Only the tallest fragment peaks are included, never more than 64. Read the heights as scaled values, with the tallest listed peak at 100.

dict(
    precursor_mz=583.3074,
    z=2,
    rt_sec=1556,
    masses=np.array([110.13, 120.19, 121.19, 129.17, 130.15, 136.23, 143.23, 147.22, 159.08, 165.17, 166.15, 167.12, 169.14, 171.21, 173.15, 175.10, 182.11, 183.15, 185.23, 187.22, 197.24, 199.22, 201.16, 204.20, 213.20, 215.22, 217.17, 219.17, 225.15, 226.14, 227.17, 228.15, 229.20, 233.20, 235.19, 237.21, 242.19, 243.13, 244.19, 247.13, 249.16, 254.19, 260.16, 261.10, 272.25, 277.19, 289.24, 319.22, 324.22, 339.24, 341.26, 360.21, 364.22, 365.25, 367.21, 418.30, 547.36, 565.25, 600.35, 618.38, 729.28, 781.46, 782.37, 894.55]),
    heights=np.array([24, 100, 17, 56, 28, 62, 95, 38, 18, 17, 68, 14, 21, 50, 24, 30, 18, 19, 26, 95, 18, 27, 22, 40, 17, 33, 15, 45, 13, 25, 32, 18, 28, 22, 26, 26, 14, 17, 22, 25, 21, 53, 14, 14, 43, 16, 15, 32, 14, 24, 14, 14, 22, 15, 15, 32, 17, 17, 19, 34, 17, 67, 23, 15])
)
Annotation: y2-NH3 187.22 | a2 143.23 | y7 781.46 | immonium Y 136.23 | y1-H2O 129.17 | b3-H2O 254.19 | b2 171.21 | b3 272.25 | y2 204.20 | y1 147.22 | y6 618.38 | y3 319.22 | y4 418.30 | y7 iso1 782.37 | a3 244.19 | y6-H2O 600.35 | y5 547.36 | b4-H2O 367.21 | y8 894.55
Peptide call: GITLYAEVDGK
Posterior probability: 99%
Modified residues: none
Chemical formula: C52H84N12O18
Calculated monoisotopic mass: 1164.6027 Da
Backbone bonds with an ion: 9 of 10
From protein: Translocon-associated protein subunit delta (LOC552227, A0A7M7RBD1)
Residues: 64-74
Observed mass: 1164.600 Da

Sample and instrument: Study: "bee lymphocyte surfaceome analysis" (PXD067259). The sample derives from Apis mellifera. Hemolymph hemocytes pelleted, washed with EDTA-DPBS or EDTA-ABC, cell-surface shaving with trypsin 1 h at 37°C, supernatant further digested 16 h, Omix tip cleanup; nano LC (uPAC column) on Orbitrap Exploris 240, 60 min DDA shotgun. The peptides come from proteins digested with trypsin. Peptides were fragmented with HCD and the spectra were recorded on Orbitrap Exploris 240. Fragment m/z values are accurate only to about 0.5.